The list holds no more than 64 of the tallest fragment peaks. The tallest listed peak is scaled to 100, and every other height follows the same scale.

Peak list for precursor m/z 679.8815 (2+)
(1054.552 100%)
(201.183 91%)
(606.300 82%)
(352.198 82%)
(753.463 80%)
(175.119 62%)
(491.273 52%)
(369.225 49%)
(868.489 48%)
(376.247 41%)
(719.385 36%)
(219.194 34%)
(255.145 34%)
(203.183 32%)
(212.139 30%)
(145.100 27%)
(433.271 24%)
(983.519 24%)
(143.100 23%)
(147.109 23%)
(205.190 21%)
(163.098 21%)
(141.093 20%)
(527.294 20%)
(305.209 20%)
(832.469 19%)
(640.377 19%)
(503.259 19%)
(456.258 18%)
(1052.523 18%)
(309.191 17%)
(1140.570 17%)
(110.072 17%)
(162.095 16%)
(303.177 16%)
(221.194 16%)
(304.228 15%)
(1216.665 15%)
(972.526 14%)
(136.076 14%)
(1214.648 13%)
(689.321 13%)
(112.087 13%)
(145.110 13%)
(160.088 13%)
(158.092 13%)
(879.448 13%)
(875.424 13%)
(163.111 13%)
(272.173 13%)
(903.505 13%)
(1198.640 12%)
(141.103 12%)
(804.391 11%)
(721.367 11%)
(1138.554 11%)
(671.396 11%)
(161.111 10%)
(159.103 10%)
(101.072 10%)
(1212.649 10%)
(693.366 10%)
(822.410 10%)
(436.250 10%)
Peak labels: 175.119 [y1] | 272.173 [y2] | 369.225 [y3] | 456.258 [y4] | 527.294 [y5] | 640.377 [y6] | 753.463 [y7] | 868.489 [y8] | 983.519 [y9] | 376.247 [b1] | 491.273 [b2] | 606.300 [b3] | 719.385 [b4] | 832.469 [b5] | 903.505 [b6] | 158.092 [y1-NH3] | 255.145 [y2-NH3] | 352.198 [y3-NH3] | 972.526 [b7-H2O] | 112.087 [immonium R-NH3]
First choice: [iTRAQ8plex]-ADDILASPPR
Est. probability: 99%
Alternatives: none found
Modified residues: an iTRAQ 8-plex tag on the N-terminus
Elemental formula: C52[13C]7H99N16[15N]O19
Monoisotopic mass: 1357.7508 Da
Matched intensity: 46%
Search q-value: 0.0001
Protein: Collagen alpha-1(XVIII) chain (COL18A1, P39060)
Position in protein: 1533-1542
Precursor neutral mass: 1357.748 Da
Stretches of unproven order: none
Another precursor seems to contribute: [iTRAQ8plex]-QC[Carbamidomethyl]QTLQVSVADAEQR (3+), giving 303.177 [y2] | 503.259 [y4] | 689.321 [y6] | 822.410 [b4] | 875.424 [y8]

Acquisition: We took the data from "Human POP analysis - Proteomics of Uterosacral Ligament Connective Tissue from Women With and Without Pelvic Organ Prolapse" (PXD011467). The sample derives from Homo sapiens. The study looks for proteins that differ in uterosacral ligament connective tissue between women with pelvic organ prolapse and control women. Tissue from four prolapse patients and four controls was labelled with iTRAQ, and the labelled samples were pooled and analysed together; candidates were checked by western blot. The protease here was trypsin. The mass spectrometer was Q Exactive.